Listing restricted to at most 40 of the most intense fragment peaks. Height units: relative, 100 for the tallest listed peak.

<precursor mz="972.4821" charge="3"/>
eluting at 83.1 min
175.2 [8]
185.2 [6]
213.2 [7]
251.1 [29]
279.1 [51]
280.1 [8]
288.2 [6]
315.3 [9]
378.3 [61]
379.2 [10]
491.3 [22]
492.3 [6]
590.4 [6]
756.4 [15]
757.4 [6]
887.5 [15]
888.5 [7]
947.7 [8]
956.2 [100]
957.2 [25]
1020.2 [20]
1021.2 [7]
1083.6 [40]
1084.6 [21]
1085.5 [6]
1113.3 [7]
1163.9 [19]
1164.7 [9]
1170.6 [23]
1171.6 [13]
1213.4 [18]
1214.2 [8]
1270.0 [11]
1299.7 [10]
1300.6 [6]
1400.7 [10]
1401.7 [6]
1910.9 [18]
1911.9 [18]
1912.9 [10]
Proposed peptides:
1. DYVIVTWKPPNTTTESPVMGYFVDR (almost certain)
Elemental formula: C134H199N31O40S | Calculated mass: 2914.4211 Da | Precursor error: +1.1 ppm | Share of listed intensity explained: 84% | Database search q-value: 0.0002 | Organism: Homo sapiens | Neutral mass: 2914.424 Da | Residues the ladder does not order: D1-Y2, P9-T13, P17-V18, G20-D24
What each peak is:
175.2 [8] = y1
185.2 [6] = ?
213.2 [7] = ?
251.1 [29] = a2
279.1 [51] = b2
280.1 [8] = ?
288.2 [6] = ?
315.3 [9] = ?
378.3 [61] = b3
379.2 [10] = b3 M+1
491.3 [22] = b4
492.3 [6] = b4 M+1
590.4 [6] = b5
756.4 [15] = y6
757.4 [6] = y6 M+1
887.5 [15] = y7
888.5 [7] = y7 M+1
947.7 [8] = ?
956.2 [100] = y17++
957.2 [25] = ?
1020.2 [20] = y18++
1021.2 [7] = ?
1083.6 [40] = y9
1084.6 [21] = y9 M+1
1085.5 [6] = ?
1113.3 [7] = y19++
1163.9 [19] = y20++
1164.7 [9] = ?
1170.6 [23] = y10
1171.6 [13] = y10 M+1
1213.4 [18] = y21++
1214.2 [8] = ?
1270.0 [11] = y22++
1299.7 [10] = y11
1300.6 [6] = y11 M+1
1400.7 [10] = y12
1401.7 [6] = y12 M+1
1910.9 [18] = y17
1911.9 [18] = y17 M+1
1912.9 [10] = ?

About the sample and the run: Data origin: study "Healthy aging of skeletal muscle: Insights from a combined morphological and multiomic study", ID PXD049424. Species: Homo sapiens. Sample details: material: skeletal muscle biopsy; clinical group: healthy (no neuromuscular disorder); extract: whole tissue protein lysate, tryptic digest. The peptides result from digestion with trypsin. How were the spectra acquired? On Orbitrap Fusion Lumos, using HCD. Low-resolution MS/MS; allow 0.5 m/z on fragment masses.